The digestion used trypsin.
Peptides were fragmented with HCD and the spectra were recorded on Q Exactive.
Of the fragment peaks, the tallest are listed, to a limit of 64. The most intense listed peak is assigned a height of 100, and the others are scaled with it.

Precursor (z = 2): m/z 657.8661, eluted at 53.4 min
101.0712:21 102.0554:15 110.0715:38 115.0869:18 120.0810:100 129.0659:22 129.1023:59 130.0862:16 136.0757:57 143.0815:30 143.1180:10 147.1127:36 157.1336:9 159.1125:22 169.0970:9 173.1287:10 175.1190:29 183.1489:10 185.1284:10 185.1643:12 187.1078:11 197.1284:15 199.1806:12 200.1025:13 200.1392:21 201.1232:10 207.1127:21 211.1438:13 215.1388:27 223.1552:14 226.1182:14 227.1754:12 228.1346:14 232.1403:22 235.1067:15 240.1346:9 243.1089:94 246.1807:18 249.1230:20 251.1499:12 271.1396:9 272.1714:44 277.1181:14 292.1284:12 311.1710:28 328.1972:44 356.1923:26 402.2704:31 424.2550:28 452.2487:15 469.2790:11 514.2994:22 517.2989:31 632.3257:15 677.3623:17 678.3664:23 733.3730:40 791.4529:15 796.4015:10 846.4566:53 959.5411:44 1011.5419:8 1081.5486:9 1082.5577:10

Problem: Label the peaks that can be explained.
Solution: 147.11: y1 +K | 246.18: y2 +V | 402.27: y4 +GV | 517.30: y5 +N[+0.9840] | 632.33: y6 +D | 733.37: y7 +T | 846.46: y8 +L | 959.54: y9 +L | 129.07: b2 +AG | 243.11: b3 +N | 356.19: b4 +I | 469.28: b5 +L | 129.10: y1-18 | 130.09: y1-17 | 452.25: b5-17 | 101.07: a2 | 328.20: a4

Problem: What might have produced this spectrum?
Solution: AGNILLTDN[+0.9840]GVVK
Probability: 99%

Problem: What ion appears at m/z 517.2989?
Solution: m/z 517.2989 = y5; the last 5 residues (NGVVK), charge 1+.